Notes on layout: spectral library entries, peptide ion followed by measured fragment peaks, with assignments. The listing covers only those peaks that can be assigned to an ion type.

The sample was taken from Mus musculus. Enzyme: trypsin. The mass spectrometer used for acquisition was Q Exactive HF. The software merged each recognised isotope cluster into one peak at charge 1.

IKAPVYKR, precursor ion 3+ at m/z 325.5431
<peaks>
141.102	3 (internal AP-CO)
158.093	5 (y1-NH3)
169.097	5 (internal AP)
175.119	30 (y1)
197.129	3 (b4-NH3++)
200.140	3 (internal KA)
303.214	5 (y2)
466.277	29 (y3)
565.346	16 (y4)
662.399	100 (y5)
733.436	35 (y6)
844.501	2 (y7-NH3)
861.531	14 (y7)
</peaks>
Match probability: 99%

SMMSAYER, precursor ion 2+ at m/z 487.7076
<peaks>
175.119	32 (y1)
191.085	44 (a2)
219.080	28 (b2)
450.201	2 (y3-NH3)
467.223	6 (y3)
538.261	18 (y4)
608.271	3 (y5-NH3)
625.295	76 (y5)
756.335	100 (y6)
</peaks>
Match probability: 99%

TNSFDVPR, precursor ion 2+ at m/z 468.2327
<peaks>
175.119	20 (y1)
188.103	3 (a2)
198.087	3 (b2-H2O)
199.072	11 (b2-NH3)
202.082	2 (internal NS)
207.113	8 (internal SF-CO)
216.098	36 (b2)
217.097	3 (internal SF-H2O)
235.108	10 (internal SF)
255.145	14 (y2-NH3)
272.172	38 (y2)
285.119	8 (b3-H2O)
286.103	6 (b3-NH3)
303.129	10 (b3)
350.134	3 (internal SFD)
371.240	62 (y3)
459.228	3 (prec-H2O++)
486.267	73 (y4)
633.336	42 (y5)
720.367	100 (y6)
817.388	7 (y7-NH3)
834.413	3 (y7)
</peaks>
Match probability: 99%

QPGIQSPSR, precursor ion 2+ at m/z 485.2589
<peaks>
143.118	55 (internal GI-CO)
171.113	5 (internal GI)
175.119	13 (y1)
208.108	34 (b2-H2O)
209.092	18 (b2-NH3)
299.172	6 (internal GIQ)
342.178	8 (y3-NH3)
359.204	22 (y3)
379.197	13 (b4-NH3)
446.236	76 (y4)
556.287	10 (y5-H2O)
557.267	28 (y5-NH3)
574.295	100 (y5)
593.304	4 (b6-H2O)
687.379	5 (y6)
744.401	76 (y7)
841.453	12 (y8)
</peaks>
Match probability: 99%